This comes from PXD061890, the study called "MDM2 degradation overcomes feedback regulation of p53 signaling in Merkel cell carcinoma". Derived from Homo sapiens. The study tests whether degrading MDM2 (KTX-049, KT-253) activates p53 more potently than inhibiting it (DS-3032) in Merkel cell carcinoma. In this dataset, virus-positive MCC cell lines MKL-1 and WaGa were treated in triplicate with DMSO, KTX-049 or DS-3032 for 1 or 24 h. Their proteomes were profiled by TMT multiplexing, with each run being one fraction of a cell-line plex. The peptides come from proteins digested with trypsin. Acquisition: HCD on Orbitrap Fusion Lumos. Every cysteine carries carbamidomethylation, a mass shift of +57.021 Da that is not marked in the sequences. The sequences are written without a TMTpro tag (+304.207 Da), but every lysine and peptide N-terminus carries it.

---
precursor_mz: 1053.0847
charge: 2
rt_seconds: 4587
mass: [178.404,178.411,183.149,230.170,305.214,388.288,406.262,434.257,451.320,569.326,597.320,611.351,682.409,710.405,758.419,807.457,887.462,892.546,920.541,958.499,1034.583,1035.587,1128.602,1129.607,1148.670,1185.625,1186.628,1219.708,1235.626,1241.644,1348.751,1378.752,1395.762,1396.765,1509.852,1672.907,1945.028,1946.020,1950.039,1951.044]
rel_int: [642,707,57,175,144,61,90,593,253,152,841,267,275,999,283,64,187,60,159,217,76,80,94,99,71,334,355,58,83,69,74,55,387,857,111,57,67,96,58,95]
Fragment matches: 451.320 y1 | 611.351 y2 | 758.419 y3 | 887.462 y4 | 958.499 y5 | 1128.602 y7 | 1185.625 y8 | 1395.762 y10 | 434.257 b1 | 597.320 b2 | 710.405 b3 | 807.457 b4 | 920.541 b5 | 1034.583 b7 | 406.262 a1 | 569.326 a2 | 682.409 a3 | 892.546 a5 | 305.214 cleaved tag | 1035.587 b7+i | 1129.607 y7+i | 1186.628 y8+i
Proposed sequence: EYLPIGGLAEFCK
Confidence: very high
Modified residues: only the fixed ones
Matched intensity: 64%
Backbone bonds with an ion: 12 of 12
Source protein: Aspartate aminotransferase, mitochondrial (GOT2, P00505)
Position in protein: 95-107
Measured neutral mass: 2104.155 Da
Stretches of unproven order: none